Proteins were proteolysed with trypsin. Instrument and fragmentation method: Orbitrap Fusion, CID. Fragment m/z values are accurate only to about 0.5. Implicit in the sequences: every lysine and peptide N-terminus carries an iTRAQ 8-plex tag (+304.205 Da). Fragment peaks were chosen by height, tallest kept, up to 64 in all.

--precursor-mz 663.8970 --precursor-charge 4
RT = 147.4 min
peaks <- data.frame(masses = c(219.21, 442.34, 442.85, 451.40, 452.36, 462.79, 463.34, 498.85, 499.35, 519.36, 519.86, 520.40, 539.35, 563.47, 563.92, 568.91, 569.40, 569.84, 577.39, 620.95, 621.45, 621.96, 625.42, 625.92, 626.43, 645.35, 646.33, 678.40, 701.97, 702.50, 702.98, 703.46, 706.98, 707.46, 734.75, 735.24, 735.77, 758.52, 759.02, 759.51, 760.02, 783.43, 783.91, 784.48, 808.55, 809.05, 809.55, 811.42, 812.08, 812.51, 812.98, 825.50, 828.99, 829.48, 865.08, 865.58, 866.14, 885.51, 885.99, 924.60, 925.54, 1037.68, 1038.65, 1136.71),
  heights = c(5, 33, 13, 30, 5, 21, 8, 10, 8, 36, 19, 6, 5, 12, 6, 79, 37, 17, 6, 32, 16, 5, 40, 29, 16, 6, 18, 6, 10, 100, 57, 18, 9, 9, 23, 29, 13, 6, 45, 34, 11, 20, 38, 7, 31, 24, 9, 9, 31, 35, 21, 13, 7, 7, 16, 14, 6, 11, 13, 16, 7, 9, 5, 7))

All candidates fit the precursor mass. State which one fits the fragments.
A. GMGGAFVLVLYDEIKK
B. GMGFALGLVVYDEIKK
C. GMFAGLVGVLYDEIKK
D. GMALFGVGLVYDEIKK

A, sequence GMGGAFVLVLYDEIKK. Matched b and y ions: 17 for A, 7 for B, 11 for C and 10 for D.

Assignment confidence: 0.99
What each peak is: y2^2 = 442.34 | y1 = 451.40 | y1 iso1 = 452.36 | y3^2 = 498.85 | b8^2 = 519.36 | y8^3 = 539.35 | y4^2 = 563.47 | b9^2 = 568.91 | y5^2 = 620.95 | b10^2 = 625.42 | b5 = 678.40 | y13^3 = 701.97 | y6^2 = 702.50 | b11^2 = 706.98 | y7^2 = 759.02 | y8^2 = 808.55 | b6 = 825.50 | b13^2 = 828.99 | y9^2 = 865.08 | b14^2 = 885.51 | b7 = 924.60 | b7 iso1 = 925.54 | b8 = 1037.68 | b8 iso1 = 1038.65 | b9 = 1136.71